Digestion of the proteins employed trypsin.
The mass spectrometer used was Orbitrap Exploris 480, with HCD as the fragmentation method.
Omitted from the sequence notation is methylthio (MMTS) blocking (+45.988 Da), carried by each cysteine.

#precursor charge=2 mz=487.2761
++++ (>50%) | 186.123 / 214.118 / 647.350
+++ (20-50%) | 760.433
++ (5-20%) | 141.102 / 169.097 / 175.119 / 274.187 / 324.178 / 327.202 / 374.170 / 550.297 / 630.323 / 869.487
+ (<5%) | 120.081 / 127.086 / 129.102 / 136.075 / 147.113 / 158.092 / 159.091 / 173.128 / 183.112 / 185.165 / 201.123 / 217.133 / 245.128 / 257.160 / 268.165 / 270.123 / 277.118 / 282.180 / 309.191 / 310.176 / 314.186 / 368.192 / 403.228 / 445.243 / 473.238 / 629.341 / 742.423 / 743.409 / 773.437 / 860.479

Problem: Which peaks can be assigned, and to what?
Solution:
y5+	647.350
a2+	186.123
b2+	214.118
y6+	760.433
y2+	274.187
y5++	324.178
y1+	175.119
b3+	327.202
internal-PFE	374.170
y4+	550.297
y5-NH3+	630.323
internal-PF	245.128
F immonium	120.081
internal-PF-CO	217.133
y3+	403.228
internal-PFEV	473.238
y2-NH3+	257.160
y1-NH3+	158.092
y6-NH3+	743.409
b3-NH3+	310.176
y5-H2O+	629.341
b3-H2O+	309.191
internal-FE	277.118
y6-H2O+	742.423

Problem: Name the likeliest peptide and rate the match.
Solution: {"NVIPFEVR": 0.99}

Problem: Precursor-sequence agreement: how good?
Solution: The calculated value is m/z 487.2769, and the resulting error is -1.7 ppm.

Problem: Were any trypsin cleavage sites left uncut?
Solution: None were missed.